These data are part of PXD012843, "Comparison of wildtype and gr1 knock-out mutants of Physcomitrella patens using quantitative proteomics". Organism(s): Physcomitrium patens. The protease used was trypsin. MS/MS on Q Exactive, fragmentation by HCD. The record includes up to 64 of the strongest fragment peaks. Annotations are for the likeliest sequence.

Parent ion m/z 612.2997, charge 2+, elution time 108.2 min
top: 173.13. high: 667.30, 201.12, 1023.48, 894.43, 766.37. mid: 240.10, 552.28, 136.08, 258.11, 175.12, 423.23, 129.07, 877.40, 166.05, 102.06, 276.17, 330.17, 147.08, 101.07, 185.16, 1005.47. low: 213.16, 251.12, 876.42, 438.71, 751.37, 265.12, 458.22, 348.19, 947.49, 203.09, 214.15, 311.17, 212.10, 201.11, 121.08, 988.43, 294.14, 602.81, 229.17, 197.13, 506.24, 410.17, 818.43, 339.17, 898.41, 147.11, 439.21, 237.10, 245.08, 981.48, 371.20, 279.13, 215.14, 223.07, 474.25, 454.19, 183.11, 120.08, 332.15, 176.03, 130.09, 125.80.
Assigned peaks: 175.12 [y1 +R], 276.17 [y2 +T], 423.23 [y3 +F], 552.28 [y4 +E], 667.30 [y5 +D], 766.37 [y6 +V], 894.43 [y7 +Q], 1023.48 [y8 +E], 201.12 [b2 +SL], 330.17 [b3 +E], 458.22 [b4 +Q], 876.42 [y7-H2O], 877.40 [y7-NH3], 438.71 [y7-H2O++], 439.21 [y7-NH3++], 1005.47 [y8-H2O], 183.11 [b2-H2O], 173.13 [a2], 240.10 [int. EQ-H2O], 245.08 [int. DE], 258.11 [int. EQ], 371.20 [int. LEQ], 101.07 [imm. Q], 102.06 [imm. E], 120.08 [imm. F]
Candidates, best first:
- SLEQVDEFTR [0.99]
Mods: none | Chemical formula: C52H82N14O20 | Calculated mass: 1222.5830 Da | Precursor mass error: +1.5 ppm | Explained intensity: 74% | Cleavages seen: 8 of 9 | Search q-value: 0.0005 | Source protein: Cytochrome b559 subunit alpha (psbE, Q6YXL9) | Protein's organism: Physcomitrium patens | Cleavage: one end was not made by the enzyme | Order not shown by the fragments: S1-L2